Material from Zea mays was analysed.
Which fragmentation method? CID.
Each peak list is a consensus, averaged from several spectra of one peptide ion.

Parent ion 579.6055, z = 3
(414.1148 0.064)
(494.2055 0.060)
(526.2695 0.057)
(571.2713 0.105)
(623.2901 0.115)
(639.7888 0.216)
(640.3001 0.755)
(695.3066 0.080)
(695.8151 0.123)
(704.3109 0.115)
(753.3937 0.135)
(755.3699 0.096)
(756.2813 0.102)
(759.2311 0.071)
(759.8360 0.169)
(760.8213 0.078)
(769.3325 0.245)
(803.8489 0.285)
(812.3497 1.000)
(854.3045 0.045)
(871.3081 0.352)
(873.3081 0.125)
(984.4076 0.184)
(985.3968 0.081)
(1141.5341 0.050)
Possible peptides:
* ISEEHC(+57.02)DLINQNHK | near certain, 99%
PTMs: carbamidomethylation on C6; Formula: C71H113N23O26S; Explained intensity: 85%; Bond coverage: 9 of 13; Residues whose order the peaks leave open: S2-E3, Q11-K14
Fragment matches:
y4: 526.27
y5 +N: 640.30
y6 +I: 753.39
y9 +C(+57.02)DL: 1141.53
y9++: 571.27
y10++ +H: 639.79
y11++ +E: 704.31
y13++ +SE: 812.35
b6: 756.28
b7 +D: 871.31
b8 +L: 984.41
y5-NH3: 623.29
y11-H2O++: 695.31
y11-NH3++: 695.82
y12-H2O++: 759.84
y13-NH3++: 803.85
NQNH internal: 494.21
b8 13C: 985.40